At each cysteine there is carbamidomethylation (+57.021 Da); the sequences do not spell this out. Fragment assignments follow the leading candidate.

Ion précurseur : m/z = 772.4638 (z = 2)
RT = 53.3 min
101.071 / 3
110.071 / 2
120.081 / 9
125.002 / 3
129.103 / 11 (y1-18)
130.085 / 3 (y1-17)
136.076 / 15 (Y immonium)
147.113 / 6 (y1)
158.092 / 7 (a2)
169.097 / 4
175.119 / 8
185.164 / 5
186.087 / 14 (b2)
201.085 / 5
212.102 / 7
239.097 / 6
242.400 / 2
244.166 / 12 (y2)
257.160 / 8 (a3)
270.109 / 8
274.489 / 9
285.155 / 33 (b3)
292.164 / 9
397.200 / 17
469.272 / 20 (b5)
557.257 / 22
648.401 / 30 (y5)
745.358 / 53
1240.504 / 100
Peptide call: NAVLAINSIYKLPK
ID confidence: 0.90
Modified residues: none
Calculated monoisotopic mass: 1542.9134 Da
Precursor mass error: -0.2 ppm
Bond coverage: 6 of 13
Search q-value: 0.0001
Neutral mass: 1542.913 Da
Order not fixed by the main ion series: N1-A2, L4-A5, I6-I9, Y10-L12

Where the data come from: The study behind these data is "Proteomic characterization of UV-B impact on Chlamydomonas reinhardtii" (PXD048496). Material from Chlamydomonas reinhardtii was analysed. Sample details: material: cells, membrane-enriched pellet; treatment: control (UV-B blocked); time: 16 h; medium: High Salt Medium. Digestion: trypsin. The instrument was Q Exactive HF.